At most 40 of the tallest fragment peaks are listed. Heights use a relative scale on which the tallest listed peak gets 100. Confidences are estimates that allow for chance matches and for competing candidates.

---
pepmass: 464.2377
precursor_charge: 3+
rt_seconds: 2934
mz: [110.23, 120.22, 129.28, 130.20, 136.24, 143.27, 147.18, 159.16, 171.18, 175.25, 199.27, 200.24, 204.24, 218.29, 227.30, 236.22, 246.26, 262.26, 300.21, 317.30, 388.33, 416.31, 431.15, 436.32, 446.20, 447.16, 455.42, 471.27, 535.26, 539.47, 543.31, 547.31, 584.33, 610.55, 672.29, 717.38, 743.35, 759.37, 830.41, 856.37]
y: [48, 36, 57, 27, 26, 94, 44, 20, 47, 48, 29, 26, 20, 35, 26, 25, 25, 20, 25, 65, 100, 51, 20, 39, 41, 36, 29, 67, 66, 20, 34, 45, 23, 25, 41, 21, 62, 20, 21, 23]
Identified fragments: y1 +R at 175.25, y2 +A at 246.26, y3 +A at 317.30, y3^2+ at 159.16, y4 +A at 388.33, y5 +M(ox) at 535.26, b5 at 543.31, b6 +E at 672.29, b7 +A at 743.35, b8 +L at 856.37, y3-NH3 at 300.21, y8-H2O at 830.41
Putative peptide: KADDIEALM(ox)AAAR
Estimated probability: 99%
PTMs: oxidation on M9; Chemical formula: C57H99N17O21S; Calculated monoisotopic mass: 1389.6922 Da; Error: -0.7 ppm; Bonds covered: 8 of 12; Residues the ladder does not order: K1-I5

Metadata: This one is from Salmonella phage SPN3US. Recorded for this sample: material: cells; medium: M9CA medium with glucose. Digestion of the proteins employed trypsin. The instrument used was Orbitrap Fusion Lumos. Fragments were measured at unit resolution, so match them within 0.5 m/z.